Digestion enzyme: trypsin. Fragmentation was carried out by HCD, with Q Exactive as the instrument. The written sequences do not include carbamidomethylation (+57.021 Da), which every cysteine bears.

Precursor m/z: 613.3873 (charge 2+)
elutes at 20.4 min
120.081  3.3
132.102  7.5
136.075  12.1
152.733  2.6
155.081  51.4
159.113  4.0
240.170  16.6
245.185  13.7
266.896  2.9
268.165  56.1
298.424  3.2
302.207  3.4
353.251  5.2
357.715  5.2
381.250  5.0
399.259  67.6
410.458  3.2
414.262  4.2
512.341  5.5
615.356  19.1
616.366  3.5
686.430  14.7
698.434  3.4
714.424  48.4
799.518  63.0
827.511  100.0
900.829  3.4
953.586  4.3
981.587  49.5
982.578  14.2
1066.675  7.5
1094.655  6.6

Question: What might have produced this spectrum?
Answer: {"RVPYVVLPGLI": "near certain, 99%"}

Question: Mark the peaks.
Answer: y(1)+ at 132.102 | imm. Y at 136.075 | internal-PG at 155.081 | y(2)+ at 245.185 | internal-LPG at 268.165 | y(3)+ at 302.207 | b(6)++ at 357.715 | y(4)-H2O+ at 381.250 | y(4)+ at 399.259 | b(7)++ at 414.262 | y(5)+ at 512.341 | b(5)+ at 615.356 | a(6)+ at 686.430 | b(6)+ at 714.424 | a(7)+ at 799.518 | b(7)+ at 827.511 | a(9)+ at 953.586 | b(9)+ at 981.587 | a(10)+ at 1066.675 | b(10)+ at 1094.655